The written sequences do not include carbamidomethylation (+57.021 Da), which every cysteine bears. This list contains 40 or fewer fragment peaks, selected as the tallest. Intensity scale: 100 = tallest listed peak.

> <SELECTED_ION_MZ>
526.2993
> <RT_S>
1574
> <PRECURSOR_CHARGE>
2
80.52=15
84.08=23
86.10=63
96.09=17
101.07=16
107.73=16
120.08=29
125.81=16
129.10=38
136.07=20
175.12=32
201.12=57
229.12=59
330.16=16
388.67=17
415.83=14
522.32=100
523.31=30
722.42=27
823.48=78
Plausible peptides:
1. VETSIPHLR: 0.98
Modifications: none
Theoretical neutral mass: 1050.5822 Da
Precursor error: +1.8 ppm
Share of listed intensity explained: 63%
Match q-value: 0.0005
From protein: fumarate hydratase (ASPBRDRAFT_129876, A0A1L9UEA4)
Residues: 296-304
Taxon: Aspergillus brasiliensis
Ions assigned:
m/z 86.10: imm(L/I)
m/z 175.12: y(1)
m/z 201.12: a(2)
m/z 229.12: b(2)
m/z 330.16: b(3)
m/z 522.32: y(4)
m/z 722.42: y(6)
m/z 823.48: y(7)

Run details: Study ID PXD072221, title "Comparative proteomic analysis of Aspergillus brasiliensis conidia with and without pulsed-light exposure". The biological source of the sample is Aspergillus brasiliensis CBS 101740. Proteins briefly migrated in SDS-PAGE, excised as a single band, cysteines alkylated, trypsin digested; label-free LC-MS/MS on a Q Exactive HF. Sample details: strain: CBS 101740; material: conidia; treatment: pulsed light; dose: 1.24 J/cm2. The proteins were cleaved with trypsin. Run on Q Exactive HF.